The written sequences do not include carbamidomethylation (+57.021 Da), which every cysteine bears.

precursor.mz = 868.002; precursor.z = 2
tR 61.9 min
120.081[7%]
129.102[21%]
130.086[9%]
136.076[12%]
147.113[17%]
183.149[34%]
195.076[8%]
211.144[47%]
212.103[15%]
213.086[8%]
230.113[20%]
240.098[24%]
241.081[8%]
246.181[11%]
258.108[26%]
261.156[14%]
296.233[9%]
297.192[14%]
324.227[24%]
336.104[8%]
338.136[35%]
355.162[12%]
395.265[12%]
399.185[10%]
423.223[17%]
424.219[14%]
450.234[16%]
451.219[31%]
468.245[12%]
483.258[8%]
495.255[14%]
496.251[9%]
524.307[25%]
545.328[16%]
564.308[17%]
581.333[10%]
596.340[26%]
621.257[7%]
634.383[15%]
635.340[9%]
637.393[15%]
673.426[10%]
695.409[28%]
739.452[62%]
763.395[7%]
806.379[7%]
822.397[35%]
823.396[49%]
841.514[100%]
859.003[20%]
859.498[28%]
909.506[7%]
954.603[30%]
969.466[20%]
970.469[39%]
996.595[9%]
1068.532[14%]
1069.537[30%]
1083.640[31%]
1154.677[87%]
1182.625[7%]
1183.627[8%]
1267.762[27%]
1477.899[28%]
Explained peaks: 841.514: y8 | 1154.677: y11 | 739.452: y14++ | 211.144: int. PL | 338.136: b3-NH3 | 183.149: int. PL-CO | 451.219: b4-NH3 | 1083.640: y10 | 954.603: y9 | 859.498: p-NH3++ | 1477.899: y14 | 1267.762: y12 | 596.340: int. PAKGEI | 258.108: b2 | 524.307: int. PLIAE | 240.098: b2-H2O | 324.227: int. PLI | 129.102: y1-H2O | 859.003: p-H2O++ | 230.113: a2 | 147.113: y1 | 564.308: b5-NH3 | 545.328: y5 | 450.234: b4-H2O | 634.383: y12++ | 637.393: int. PLIAEL | 297.192: int. PAK | 355.162: b3 | 395.265: int. PLIA | 468.245: b4 | 246.181: y2 | 581.333: b5 | 673.426: y6 | 130.086: y1-NH3 | 635.340: b6-NH3 | 241.081: b2-NH3 | 483.258: int. PAKGE | 763.395: b7-H2O
Ranking:
* QEPLIAELPAKGEIVK - 99%
Formula: C79H135N19O24
Matched intensity: 70%
Cleavages seen: 11 of 15
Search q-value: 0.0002
Residues the ladder does not order: Q1-E2, P9-A10, G12-I14
Probable second peptide in the scan: MGM(ox)TNIVFPTEAYNK (2+, m/z 866.41): 261.156: y2 | 336.104: b3 | 424.219: y3 | 495.255: y4 | 822.397: y7 | 969.466: y8 | 1068.532: y9

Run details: Species: Segatella baroniae B14. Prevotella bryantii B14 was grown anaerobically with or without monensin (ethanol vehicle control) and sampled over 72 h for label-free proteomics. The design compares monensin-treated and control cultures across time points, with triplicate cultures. Recorded for this sample: strain: B14; material: cells; medium: M2-B. The digestion used trypsin. Setup: Q Exactive HF, HCD.